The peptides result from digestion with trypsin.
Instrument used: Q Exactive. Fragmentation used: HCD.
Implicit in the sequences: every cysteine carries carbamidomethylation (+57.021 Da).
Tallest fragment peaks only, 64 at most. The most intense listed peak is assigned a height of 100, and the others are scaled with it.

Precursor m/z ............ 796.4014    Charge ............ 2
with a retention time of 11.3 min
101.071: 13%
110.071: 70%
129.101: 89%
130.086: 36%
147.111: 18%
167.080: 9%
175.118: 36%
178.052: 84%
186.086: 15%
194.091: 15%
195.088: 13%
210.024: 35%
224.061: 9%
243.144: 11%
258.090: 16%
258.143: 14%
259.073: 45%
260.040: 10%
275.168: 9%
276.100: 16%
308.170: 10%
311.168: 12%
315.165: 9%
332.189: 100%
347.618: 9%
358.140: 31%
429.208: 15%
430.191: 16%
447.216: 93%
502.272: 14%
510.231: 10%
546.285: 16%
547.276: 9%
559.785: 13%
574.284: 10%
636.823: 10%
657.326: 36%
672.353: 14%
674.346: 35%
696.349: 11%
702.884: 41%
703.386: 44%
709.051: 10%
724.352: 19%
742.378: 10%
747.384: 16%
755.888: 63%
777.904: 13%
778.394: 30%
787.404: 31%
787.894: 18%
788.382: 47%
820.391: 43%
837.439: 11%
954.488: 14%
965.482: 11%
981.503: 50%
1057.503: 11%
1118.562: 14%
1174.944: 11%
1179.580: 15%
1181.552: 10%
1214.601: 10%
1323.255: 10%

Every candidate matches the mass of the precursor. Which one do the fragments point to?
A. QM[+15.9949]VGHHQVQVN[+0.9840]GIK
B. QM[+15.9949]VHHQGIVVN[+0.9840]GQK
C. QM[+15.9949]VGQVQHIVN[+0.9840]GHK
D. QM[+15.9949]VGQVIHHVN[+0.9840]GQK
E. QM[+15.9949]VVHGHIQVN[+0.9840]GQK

Answer: E

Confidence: 99%
Interpreted peaks:
101.071  a1
110.071  immonium H
129.101  y1-H2O
130.086  y1-NH3
147.111  y1
186.086  internal GQ
195.088  internal HG
258.090  b2-H2O
258.143  y2-NH3
259.073  b2-NH3
275.168  y2
276.100  b2
308.170  internal GHI
311.168  b3-CH4SO
315.165  y3-NH3
332.189  y3
358.140  b3-NH3
429.208  y4-H2O
430.191  y4-NH3
447.216  y4
546.285  y5
559.785  y10^2
674.346  y6
981.503  y9
1118.562  y10